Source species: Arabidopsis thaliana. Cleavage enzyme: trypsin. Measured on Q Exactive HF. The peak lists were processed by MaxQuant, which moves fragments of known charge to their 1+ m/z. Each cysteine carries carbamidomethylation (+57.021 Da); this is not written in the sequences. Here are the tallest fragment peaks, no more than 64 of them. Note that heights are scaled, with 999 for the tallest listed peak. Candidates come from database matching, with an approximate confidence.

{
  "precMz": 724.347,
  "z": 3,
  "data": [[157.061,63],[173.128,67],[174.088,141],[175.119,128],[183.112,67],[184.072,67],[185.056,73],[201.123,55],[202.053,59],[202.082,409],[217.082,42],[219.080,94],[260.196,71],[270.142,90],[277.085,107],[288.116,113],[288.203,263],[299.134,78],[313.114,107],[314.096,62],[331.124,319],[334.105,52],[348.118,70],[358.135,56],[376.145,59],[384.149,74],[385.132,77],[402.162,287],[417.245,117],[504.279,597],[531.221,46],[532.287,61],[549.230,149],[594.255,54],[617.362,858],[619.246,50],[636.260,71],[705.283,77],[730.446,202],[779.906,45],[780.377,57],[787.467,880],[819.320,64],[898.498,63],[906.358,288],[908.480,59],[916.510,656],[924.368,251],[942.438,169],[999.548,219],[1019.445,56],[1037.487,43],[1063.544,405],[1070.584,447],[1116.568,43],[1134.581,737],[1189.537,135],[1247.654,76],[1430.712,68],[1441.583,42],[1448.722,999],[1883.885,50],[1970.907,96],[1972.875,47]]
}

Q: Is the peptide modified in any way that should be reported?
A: Yes. What should be reported: oxidation on M12.

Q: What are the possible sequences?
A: NSEAFSSNSIAM[Oxidation]EGILSELR, high

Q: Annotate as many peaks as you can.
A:
787.467 y7
617.362 y5
1134.581 y10
916.510 y8
504.279 y4
1070.584 y10-CH4SO
202.082 b2
1063.544 y9
331.124 b3
906.358 b9-H2O
402.162 b4
288.203 y2
924.368 b9
999.548 y9-CH4SO
730.446 y6
549.230 b5
174.088 a2
175.119 y1
417.245 y3
313.114 b3-H2O
277.085 int M[Oxidation]E
219.080 int AM[Oxidation]
385.132 b4-NH3
705.283 b7-H2O
1247.654 y11
384.149 b4-H2O
185.056 b2-NH3
636.260 b6
183.112 int SI-H2O
173.128 int SI-CO
184.072 b2-H2O
819.320 b8-H2O
898.498 y8-H2O
314.096 b3-NH3
376.145 int SSNS
1019.445 b10-H2O
201.123 int SI
334.105 int M[Oxidation]EG
531.221 b5-H2O
1116.568 y10-H2O
1441.583 b14
217.082 int SE

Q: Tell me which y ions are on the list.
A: y1, y2, y3, y4, y5, y6, y7, y8, y9, y10 and y11.